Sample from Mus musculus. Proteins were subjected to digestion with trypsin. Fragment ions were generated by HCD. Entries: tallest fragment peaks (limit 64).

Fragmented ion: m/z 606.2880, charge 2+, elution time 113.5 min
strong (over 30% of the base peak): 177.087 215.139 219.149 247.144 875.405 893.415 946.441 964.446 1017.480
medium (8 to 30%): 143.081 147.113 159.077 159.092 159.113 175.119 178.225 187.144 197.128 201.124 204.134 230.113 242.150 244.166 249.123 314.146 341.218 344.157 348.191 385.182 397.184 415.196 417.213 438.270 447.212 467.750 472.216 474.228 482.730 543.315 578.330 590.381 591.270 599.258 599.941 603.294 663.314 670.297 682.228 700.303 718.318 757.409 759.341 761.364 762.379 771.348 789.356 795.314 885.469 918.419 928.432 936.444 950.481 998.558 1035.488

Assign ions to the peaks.
ion	m/z
y2 +AS	177.087
y8	591.270
b2 +VF	247.144
b3 +T	348.191
b9	893.415
b10 +A	964.446
b11 +A	1035.488
y2-H2O	159.077
y3-H2O	230.113
y6-H2O	415.196
y7-H2O	472.216
y9-H2O	759.341
b4-H2O	417.213
b5-H2O	603.294
b7-H2O	761.364
b9-H2O	875.405
b10-H2O	946.441
b11-H2O	1017.480
a2	219.149
int. AA	143.081
int. FT	249.123
imm W	159.092

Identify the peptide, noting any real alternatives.
VFTSWTGGGAAAS, probability 0.99

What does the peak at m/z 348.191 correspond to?
Ion: b3. m/z: 348.191. Corresponds to the first 3 residues (VFT), charge 1+.

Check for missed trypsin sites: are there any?
Missed sites: 0.